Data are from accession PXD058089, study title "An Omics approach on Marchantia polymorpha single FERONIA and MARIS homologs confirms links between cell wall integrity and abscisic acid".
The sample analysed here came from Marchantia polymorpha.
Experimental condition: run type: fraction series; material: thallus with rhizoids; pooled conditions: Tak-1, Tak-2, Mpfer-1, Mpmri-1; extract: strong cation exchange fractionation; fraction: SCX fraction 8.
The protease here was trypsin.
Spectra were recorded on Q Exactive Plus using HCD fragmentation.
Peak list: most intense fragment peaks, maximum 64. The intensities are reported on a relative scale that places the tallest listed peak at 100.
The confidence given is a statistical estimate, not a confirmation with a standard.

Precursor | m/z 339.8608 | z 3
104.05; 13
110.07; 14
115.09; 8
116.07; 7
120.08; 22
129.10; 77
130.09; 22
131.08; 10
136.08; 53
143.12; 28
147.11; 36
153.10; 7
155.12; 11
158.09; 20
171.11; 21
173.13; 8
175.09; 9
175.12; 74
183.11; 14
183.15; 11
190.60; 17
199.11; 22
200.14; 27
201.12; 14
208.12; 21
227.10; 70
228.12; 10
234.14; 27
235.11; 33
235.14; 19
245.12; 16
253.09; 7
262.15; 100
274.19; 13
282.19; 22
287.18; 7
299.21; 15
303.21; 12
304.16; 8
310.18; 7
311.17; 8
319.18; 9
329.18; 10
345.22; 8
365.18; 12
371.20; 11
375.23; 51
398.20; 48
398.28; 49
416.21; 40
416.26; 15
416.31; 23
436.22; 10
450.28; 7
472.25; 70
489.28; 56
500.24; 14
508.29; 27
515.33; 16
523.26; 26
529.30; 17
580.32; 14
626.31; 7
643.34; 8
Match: KAESLNISR
Match probability: 0.99
Not ruled out: -
PTMs: none | Chemical formula: C42H76N14O15 | Calculated monoisotopic mass: 1016.5615 Da | Bonds covered: 7 of 8 | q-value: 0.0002 | Measured neutral mass: 1016.561 Da
Ions assigned:
104.05; 13 = n/a
110.07; 14 = n/a
115.09; 8 = n/a
116.07; 7 = n/a
120.08; 22 = n/a
129.10; 77 = n/a
130.09; 22 = n/a
131.08; 10 = n/a
136.08; 53 = n/a
143.12; 28 = n/a
147.11; 36 = n/a
153.10; 7 = n/a
155.12; 11 = n/a
158.09; 20 = y1-NH3
171.11; 21 = n/a
173.13; 8 = n/a
175.09; 9 = n/a
175.12; 74 = y1
183.11; 14 = b2-NH3
183.15; 11 = n/a
190.60; 17 = n/a
199.11; 22 = n/a
200.14; 27 = b2
201.12; 14 = n/a
208.12; 21 = n/a
227.10; 70 = n/a
228.12; 10 = n/a
234.14; 27 = n/a
235.11; 33 = n/a
235.14; 19 = n/a
245.12; 16 = y2-NH3
253.09; 7 = n/a
262.15; 100 = y2
274.19; 13 = n/a
282.19; 22 = n/a
287.18; 7 = n/a
299.21; 15 = n/a
303.21; 12 = n/a
304.16; 8 = n/a
310.18; 7 = n/a
311.17; 8 = b3-H2O
319.18; 9 = n/a
329.18; 10 = b3
345.22; 8 = n/a
365.18; 12 = n/a
371.20; 11 = n/a
375.23; 51 = y3
398.20; 48 = b4-H2O
398.28; 49 = n/a
416.21; 40 = b4
416.26; 15 = n/a
416.31; 23 = n/a
436.22; 10 = n/a
450.28; 7 = n/a
472.25; 70 = y4-NH3
489.28; 56 = y4
500.24; 14 = n/a
508.29; 27 = n/a
515.33; 16 = n/a
523.26; 26 = n/a
529.30; 17 = b5
580.32; 14 = n/a
626.31; 7 = b6-NH3
643.34; 8 = b6